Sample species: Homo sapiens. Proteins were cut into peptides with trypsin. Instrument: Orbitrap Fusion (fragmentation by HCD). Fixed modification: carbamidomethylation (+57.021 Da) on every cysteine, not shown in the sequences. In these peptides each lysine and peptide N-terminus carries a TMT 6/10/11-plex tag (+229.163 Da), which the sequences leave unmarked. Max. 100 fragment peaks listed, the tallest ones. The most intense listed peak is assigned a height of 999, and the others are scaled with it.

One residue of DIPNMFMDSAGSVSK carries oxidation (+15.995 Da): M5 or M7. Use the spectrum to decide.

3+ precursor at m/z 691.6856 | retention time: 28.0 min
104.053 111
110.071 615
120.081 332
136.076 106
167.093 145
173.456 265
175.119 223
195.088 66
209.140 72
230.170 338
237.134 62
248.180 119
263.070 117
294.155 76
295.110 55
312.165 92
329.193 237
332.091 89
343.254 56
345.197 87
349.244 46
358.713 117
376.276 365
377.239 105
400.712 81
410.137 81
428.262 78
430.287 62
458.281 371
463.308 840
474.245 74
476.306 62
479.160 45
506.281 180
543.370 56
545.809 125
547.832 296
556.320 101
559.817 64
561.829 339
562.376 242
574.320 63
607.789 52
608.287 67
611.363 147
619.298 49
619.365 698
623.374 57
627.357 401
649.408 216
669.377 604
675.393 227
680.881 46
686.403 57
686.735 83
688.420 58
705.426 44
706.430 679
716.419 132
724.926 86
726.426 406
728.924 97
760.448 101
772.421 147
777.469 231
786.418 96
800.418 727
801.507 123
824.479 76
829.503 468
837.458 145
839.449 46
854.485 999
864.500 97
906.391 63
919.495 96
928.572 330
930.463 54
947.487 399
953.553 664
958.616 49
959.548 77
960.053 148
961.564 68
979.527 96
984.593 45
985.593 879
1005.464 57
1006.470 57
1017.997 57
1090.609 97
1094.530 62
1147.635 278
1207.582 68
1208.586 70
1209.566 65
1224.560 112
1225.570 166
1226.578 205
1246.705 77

Modified at M7: DIPNMFM(+15.99)DSAGSVSK. Localization to M7 is in line with b_5 at 800.418 and b_6 at 947.487; localization to M5 is not.

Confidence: secure, 99%
Explained peaks: 463.308 (y_2) | 800.418 (b_5) | 706.430 (y_5) | 669.377 (b_4) | 947.487 (b_6) | 458.281 (b_2) | 376.276 (y_1) | 230.170 (whole tag) | 120.081 (imm(F)) | 562.376 (y_3) | 777.469 (y_6) | 649.408 (y_4) | 772.421 (a_5) | 104.053 (imm(M)) | 760.448 (y_6-NH3) | 864.500 (y_7) | 979.527 (y_8) | 919.495 (a_6) | 345.197 (b_1) | 410.137 (int. FM(+15.99)D) | 1094.530 (b_7) | 430.287 (a_2) | 688.420 (y_5-H2O) | 930.463 (b_6-NH3)
Probable co-eluting peptide: EFLPIVGHVQVAQVPGR/3 at m/z 692.41, with 175.119 (y_1) | 329.193 (y_3) | 428.262 (y_4) | 506.281 (b_2) | 556.320 (y_5) | 619.365 (b_3) | 627.357 (y_6) | 716.419 (b_4) | 726.426 (y_7) | 829.503 (b_5) | 854.485 (y_8) | 928.572 (b_6) | 953.553 (y_9) | 985.593 (b_7) | 1090.609 (y_10) | 1147.635 (y_11) | 1246.705 (y_12)